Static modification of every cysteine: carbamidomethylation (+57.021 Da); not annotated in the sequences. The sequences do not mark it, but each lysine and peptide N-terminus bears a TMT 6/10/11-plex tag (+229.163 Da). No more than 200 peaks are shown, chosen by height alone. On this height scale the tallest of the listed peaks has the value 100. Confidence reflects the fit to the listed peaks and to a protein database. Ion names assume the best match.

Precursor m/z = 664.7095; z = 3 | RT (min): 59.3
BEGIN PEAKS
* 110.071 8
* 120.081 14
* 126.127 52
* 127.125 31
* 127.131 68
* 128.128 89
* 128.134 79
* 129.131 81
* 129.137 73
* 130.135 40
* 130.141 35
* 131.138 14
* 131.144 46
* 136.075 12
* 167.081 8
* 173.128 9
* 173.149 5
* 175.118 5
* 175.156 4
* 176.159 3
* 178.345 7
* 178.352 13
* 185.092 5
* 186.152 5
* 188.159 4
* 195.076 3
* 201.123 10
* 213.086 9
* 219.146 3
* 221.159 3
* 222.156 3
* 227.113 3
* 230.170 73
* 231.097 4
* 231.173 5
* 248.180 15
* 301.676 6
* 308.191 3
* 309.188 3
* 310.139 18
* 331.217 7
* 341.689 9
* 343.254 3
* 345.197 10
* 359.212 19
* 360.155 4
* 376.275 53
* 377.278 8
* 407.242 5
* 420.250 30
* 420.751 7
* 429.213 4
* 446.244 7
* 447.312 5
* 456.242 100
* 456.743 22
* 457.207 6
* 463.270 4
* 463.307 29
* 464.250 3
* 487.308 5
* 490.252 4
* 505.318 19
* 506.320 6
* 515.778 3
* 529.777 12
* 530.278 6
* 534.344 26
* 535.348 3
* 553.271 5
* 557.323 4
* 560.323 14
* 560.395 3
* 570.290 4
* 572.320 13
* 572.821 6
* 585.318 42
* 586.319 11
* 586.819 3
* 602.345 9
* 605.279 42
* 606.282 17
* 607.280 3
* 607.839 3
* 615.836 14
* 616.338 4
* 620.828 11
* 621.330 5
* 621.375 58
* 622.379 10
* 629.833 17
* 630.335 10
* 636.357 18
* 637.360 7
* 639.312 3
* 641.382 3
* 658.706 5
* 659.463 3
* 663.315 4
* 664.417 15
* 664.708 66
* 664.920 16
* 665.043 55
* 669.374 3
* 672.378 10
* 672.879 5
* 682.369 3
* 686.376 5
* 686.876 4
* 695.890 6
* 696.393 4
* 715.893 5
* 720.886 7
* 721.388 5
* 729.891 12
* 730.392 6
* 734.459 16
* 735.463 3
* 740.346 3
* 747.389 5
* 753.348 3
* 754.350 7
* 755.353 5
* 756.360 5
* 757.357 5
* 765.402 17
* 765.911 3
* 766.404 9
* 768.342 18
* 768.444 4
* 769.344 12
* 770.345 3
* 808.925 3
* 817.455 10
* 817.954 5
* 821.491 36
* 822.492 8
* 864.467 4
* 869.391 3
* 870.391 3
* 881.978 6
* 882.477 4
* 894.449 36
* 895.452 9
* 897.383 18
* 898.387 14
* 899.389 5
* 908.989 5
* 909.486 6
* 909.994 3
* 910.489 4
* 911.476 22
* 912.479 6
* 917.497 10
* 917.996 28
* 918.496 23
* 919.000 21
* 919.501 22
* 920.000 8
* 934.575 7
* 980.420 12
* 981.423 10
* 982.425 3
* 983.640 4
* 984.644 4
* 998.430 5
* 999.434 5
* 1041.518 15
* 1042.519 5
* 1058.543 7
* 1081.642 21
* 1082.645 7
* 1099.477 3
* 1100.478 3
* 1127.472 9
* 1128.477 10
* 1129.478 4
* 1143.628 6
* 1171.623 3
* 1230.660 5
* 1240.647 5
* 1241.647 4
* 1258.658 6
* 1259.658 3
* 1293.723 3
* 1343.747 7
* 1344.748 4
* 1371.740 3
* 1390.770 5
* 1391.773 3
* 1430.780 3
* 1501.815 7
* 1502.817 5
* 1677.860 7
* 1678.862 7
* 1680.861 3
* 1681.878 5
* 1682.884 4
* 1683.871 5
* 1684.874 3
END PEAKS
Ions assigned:
mz,ion
376.275,y1
463.307,y2
534.344,y3
621.375,y4
734.459,y5
821.491,y6
934.575,y7
1081.642,y8
1293.723,y10
1390.770,y11
695.890,y11++
817.455,y13++
359.212,b1
446.244,b2
602.345,b3
301.676,b3++
911.476,b6
456.242,b6++
1058.543,b7
529.777,b7++
1171.623,b8
1258.658,b9
629.833,b9++
1371.740,b10
686.376,b10++
729.891,b11++
765.402,b12++
808.925,b13++
585.318,b3-NH3
682.369,b4-NH3
341.689,b4-NH3++
894.449,b6-NH3
1041.518,b7-NH3
1240.647,b9-H2O
620.828,b9-H2O++
720.886,b11-H2O++
331.217,a1
1143.628,a8
1230.660,a9
1343.747,a10
658.706,p-H2O+++
664.708,p+++
173.128,IS-CO internal
185.092,PD-CO internal
201.123,IS internal
213.086,PD internal
310.139,PPD internal
360.155,PDF internal
457.207,PPDF internal
570.290,PPDFI internal
120.081,Imm-F
230.170,intact tag
126.127,tag reporter
127.125,tag reporter
127.131,tag reporter
128.128,tag reporter
128.134,tag reporter
129.131,tag reporter
129.137,tag reporter
130.135,tag reporter
130.141,tag reporter
131.138,tag reporter
131.144,tag reporter
231.173,intact tag iso1
377.278,y1 iso1
456.743,b6++ iso1
530.278,b7++ iso1
535.348,y3 iso1
586.319,b3-NH3 iso1
621.330,b9-H2O++ iso1
622.379,y4 iso1
630.335,b9++ iso1
665.043,p+++ iso1
686.876,b10++ iso1
696.393,y11++ iso1
721.388,b11-H2O++ iso1
730.392,b11++ iso1
735.463,y5 iso1
817.954,y13++ iso1
822.492,y6 iso1
895.452,b6-NH3 iso1
912.479,b6 iso1
1042.519,b7-NH3 iso1
1082.645,y8 iso1
1241.647,b9-H2O iso1
1259.658,b9 iso1
1344.748,a10 iso1
1391.773,y11 iso1
Sequence: ESRPPDFISISASK [80%] / ESRPPDFLSISASK [15%]
The I/L forms fit the peaks equally well.

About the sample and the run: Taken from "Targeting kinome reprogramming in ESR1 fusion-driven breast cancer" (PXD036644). Species in the dataset: Homo sapiens and Mus musculus. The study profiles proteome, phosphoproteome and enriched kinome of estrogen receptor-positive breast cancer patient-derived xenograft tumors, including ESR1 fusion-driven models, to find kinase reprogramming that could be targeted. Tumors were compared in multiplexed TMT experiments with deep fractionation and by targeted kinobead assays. Recorded for this sample: material: patient-derived xenograft tumor; clinical group: ER-positive breast cancer; fraction: 05. Protease for the digest: trypsin. Instrument and fragmentation method: LTQ Orbitrap, HCD.